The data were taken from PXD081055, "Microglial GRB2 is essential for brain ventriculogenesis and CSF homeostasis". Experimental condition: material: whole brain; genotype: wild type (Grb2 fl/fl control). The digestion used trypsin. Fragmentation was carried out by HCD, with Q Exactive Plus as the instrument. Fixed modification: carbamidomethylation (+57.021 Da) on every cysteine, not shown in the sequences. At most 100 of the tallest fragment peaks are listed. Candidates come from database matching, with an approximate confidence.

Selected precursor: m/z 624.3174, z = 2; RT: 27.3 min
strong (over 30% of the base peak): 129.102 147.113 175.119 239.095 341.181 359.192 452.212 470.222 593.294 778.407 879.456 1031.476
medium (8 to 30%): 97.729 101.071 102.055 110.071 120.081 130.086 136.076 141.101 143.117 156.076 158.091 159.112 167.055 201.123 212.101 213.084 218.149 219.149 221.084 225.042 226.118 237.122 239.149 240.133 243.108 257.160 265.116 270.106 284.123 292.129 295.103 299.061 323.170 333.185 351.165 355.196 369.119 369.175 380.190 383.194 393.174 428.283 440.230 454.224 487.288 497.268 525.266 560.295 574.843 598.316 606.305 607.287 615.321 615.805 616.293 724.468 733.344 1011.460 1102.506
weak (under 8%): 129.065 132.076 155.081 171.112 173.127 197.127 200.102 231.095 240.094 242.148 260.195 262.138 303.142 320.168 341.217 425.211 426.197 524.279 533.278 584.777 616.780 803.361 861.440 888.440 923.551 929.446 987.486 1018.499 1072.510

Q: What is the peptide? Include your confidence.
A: (-17.03)-QASVTYQKPDK - 99%

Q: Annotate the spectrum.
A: 101.071 -> imm Q, 129.102 -> y_1-H2O, 130.086 -> y_1-NH3, 136.076 -> imm Y, 147.113 -> y_1, 155.081 -> a_2, 262.138 -> y_2, 270.106 -> b_3, 341.181 -> y_3-H2O, 351.165 -> b_4-H2O, 359.192 -> y_3, 369.175 -> b_4, 393.174 -> int TYQ, 440.230 -> y_7 2+, 452.212 -> b_5-H2O, 470.222 -> b_5, 487.288 -> y_4, 524.279 -> y_9-H2O 2+, 533.278 -> y_9 2+, 598.316 -> y_5-NH3, 615.805 -> precursor-NH3 2+, 778.407 -> y_6, 861.440 -> y_7-H2O, 879.456 -> y_7

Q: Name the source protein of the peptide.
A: Syndecan-3 (Sdc3, Q64519), residues 426 to 436.

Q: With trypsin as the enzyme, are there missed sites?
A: None were missed.